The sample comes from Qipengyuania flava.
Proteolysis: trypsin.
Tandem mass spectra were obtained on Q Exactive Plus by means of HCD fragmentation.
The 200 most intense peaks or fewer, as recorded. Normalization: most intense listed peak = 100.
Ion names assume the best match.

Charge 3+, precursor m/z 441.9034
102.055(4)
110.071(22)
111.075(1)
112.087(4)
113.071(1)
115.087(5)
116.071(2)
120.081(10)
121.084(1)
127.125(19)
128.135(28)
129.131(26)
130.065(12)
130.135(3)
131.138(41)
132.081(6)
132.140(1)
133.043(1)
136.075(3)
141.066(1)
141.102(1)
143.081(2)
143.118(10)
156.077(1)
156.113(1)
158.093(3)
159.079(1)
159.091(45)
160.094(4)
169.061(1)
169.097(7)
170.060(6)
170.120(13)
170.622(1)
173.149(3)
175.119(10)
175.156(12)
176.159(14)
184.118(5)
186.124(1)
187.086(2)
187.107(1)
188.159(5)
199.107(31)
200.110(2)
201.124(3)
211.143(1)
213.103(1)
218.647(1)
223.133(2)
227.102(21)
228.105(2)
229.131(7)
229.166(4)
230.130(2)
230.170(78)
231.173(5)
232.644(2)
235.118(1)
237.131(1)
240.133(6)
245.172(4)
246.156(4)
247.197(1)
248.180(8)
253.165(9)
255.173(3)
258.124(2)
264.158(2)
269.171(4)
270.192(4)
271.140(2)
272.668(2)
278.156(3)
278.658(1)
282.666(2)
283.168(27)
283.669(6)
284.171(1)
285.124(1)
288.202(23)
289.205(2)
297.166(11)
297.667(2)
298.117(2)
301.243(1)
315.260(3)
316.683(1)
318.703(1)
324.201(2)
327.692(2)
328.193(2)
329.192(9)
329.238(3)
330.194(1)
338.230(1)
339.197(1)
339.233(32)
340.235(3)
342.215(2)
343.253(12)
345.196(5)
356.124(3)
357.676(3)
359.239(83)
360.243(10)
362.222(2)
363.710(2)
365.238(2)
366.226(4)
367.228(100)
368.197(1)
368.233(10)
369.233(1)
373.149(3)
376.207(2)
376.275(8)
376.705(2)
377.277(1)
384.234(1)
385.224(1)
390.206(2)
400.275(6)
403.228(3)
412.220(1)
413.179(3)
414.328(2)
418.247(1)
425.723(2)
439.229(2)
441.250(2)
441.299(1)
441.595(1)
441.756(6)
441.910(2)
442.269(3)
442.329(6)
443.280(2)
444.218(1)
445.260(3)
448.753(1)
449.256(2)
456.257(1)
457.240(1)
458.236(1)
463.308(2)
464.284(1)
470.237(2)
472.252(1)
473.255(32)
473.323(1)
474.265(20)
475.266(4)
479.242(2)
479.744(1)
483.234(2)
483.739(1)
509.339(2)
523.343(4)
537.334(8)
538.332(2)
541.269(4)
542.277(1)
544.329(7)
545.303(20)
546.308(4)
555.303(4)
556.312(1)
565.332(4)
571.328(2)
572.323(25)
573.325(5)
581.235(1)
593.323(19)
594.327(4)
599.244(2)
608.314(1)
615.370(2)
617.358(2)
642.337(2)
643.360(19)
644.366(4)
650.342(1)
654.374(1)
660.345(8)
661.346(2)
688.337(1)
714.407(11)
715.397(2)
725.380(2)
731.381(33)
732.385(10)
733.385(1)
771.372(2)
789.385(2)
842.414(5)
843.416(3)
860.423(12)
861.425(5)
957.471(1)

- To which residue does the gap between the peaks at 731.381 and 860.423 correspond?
  The two peaks differ by 129.042; this matches glutamate (E), residue mass 129.043.

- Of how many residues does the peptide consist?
  It has 9 residues.

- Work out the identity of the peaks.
  246.156 -> y2 +RA; 359.239 -> y3 +L; 474.265 -> y4 +D; 545.303 -> y5 +A; 731.381 -> y6 +W; 860.423 -> y7 +E; 957.471 -> y8 +P; 479.242 -> y8^2; 367.228 -> b1 +(tmt)-H; 184.118 -> b1^2; 464.284 -> b2 +P; 232.644 -> b2^2; 593.323 -> b3 +E; 297.166 -> b3^2; 390.206 -> b4^2 +W; 425.723 -> b5^2 +A; 483.234 -> b6^2 +D; 229.131 -> y2-17; 342.215 -> y3-17; 456.257 -> y4-18; 457.240 -> y4-17; 842.414 -> y7-18; 470.237 -> y8-18^2; 339.233 -> a1; 565.332 -> a3; 199.107 -> PE-28 internal; 227.102 -> PE internal; 230.130 -> WA-28 internal; 258.124 -> WA internal; 270.192 -> LR internal; 373.149 -> WAD internal; 413.179 -> PEW internal; 599.244 -> PEWAD internal; 102.055 -> imm E; 110.071 -> imm H; 112.087 -> imm R-17; 159.091 -> imm W; 230.170 -> whole tag; 127.125 -> reporter; 128.135 -> reporter; 129.131 -> reporter; 130.135 -> reporter; 131.138 -> reporter; 111.075 -> imm H 13C; 132.140 -> reporter 13C; 160.094 -> imm W 13C; 200.110 -> PE-28 internal 13C; 228.105 -> PE internal 13C; 231.173 -> whole tag 13C; 297.667 -> b3^2 13C; 340.235 -> a1 13C; 360.243 -> y3 13C; 368.233 -> b1 13C; 369.233 -> b1 13C2; 475.266 -> y4 13C; 479.744 -> y8^2 13C; 483.739 -> b6^2 13C; 546.308 -> y5 13C; 594.327 -> b3 13C; 732.385 -> y6 13C; 733.385 -> y6 13C2; 843.416 -> y7-18 13C; 861.425 -> y7 13C

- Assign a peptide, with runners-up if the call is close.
  (tmt)-HPEWADLRA
Est. probability: 0.99

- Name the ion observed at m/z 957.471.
  m/z 957.471 is y8: the last 8 residues (PEWADLRA), charge 1+.

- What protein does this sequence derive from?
  N-acetyltransferase (D0Y83_02535, A0A222ESA7), residues 90 to 98 (not unique: other genes encoding it, 1).

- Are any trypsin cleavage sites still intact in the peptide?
  Missed cleavage count: 1; located after R8.